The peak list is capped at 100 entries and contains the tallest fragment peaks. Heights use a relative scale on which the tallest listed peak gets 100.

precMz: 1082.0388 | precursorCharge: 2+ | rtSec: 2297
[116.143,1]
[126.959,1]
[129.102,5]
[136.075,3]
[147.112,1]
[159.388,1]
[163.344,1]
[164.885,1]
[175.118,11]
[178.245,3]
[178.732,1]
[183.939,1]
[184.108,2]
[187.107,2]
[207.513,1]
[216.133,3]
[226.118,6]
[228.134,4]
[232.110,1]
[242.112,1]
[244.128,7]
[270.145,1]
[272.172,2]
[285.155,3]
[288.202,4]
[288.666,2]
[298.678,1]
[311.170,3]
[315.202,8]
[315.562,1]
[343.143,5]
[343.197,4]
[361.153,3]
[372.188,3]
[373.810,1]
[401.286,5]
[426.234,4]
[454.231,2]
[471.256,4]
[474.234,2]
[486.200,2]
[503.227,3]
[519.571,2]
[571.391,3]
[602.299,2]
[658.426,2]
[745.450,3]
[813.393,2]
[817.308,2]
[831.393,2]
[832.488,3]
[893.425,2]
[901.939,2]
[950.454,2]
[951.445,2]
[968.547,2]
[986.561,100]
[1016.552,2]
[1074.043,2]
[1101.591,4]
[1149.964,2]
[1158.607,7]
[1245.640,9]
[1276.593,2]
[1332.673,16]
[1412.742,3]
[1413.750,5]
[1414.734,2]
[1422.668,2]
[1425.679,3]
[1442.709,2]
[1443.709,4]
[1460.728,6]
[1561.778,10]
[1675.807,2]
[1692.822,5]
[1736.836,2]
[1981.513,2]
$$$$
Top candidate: VSGVQMTQSSGDPGSSSGILIR, probability 99%
Mods: none | Calculated mass: 2162.0637 Da | Error: -0.3 ppm | Cleavages seen: 18 of 21 | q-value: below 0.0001 | Measured neutral mass: 2162.063 Da | Order not fixed by the main ion series: V1-S2, P13-G14, G18-I19
Interpreted peaks: 175.118: y1; 187.107: b2; 216.133: a3; 226.118: b3-H2O; 228.134: VQ internal; 242.112: PGS internal; 244.128: b3; 285.155: GVQ internal; 288.202: y2; 315.202: a4; 343.143: QMT-H2O internal; 343.197: b4; 361.153: QMT internal; 372.188: SGVQ internal; 401.286: y3; 454.231: b5-NH3; 471.256: b5; 571.391: y5; 602.299: b6; 658.426: y6; 745.450: y7; 813.393: b8-H2O; 831.393: b8; 832.488: y8; 901.939: y18-H2O 2+; 968.547: y10-H2O; 986.561: y10; 1101.591: y11; 1158.607: y12; 1245.640: y13; 1332.673: y14; 1442.709: y15-H2O; 1443.709: y15-NH3; 1460.728: y15; 1561.778: y16; 1692.822: y17

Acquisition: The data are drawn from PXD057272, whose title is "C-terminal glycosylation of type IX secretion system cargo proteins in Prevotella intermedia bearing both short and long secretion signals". Material from Prevotella intermedia ATCC 25611 = DSM 20706 was analysed. The sample: strain: ATCC 25611; medium: brain-heart infusion and tryptic soy broth with hemin, vitamin K and cysteine; time: 24 h growth. The protein sample was treated with trypsin for digestion. The peptides were measured on Orbitrap Fusion Lumos.